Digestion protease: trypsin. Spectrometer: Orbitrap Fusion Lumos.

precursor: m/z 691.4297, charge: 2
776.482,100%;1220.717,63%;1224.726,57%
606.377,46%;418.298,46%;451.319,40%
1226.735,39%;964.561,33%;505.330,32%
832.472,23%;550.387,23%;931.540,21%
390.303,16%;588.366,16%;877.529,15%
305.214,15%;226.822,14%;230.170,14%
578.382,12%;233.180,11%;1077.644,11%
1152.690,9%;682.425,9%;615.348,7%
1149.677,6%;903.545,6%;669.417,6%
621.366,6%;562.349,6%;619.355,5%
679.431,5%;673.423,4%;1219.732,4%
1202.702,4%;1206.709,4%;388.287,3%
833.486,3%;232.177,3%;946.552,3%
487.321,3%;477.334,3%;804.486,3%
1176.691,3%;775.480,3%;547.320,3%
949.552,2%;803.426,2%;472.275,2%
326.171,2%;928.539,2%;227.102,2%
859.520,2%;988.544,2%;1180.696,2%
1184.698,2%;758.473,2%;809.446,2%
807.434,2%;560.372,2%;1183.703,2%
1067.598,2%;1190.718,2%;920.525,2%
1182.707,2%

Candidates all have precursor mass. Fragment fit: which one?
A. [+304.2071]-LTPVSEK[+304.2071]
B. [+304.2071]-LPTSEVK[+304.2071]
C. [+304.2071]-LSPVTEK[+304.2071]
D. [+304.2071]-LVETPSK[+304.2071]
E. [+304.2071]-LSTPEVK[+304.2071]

Option E: [+304.2071]-LSTPEVK[+304.2071]. Tally of matched b and y ions: 4 for A, 7 for B, 6 for C, 4 for D and 11 for E.

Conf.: very strong
Fragment annotation: 451.319: y1, 550.387: y2, 679.431: y3, 776.482: y4, 877.529: y5, 964.561: y6, 418.298: b1, 505.330: b2, 606.377: b3, 832.472: b5, 931.540: b6, 758.473: y4-H2O, 859.520: y5-H2O, 946.552: y6-H2O, 487.321: b2-H2O, 588.366: b3-H2O, 390.303: a1, 477.334: a2, 578.382: a3, 903.545: a6, 682.425: parent-H2O++, 227.102: internal PE, 326.171: internal PEV, 305.214: whole tag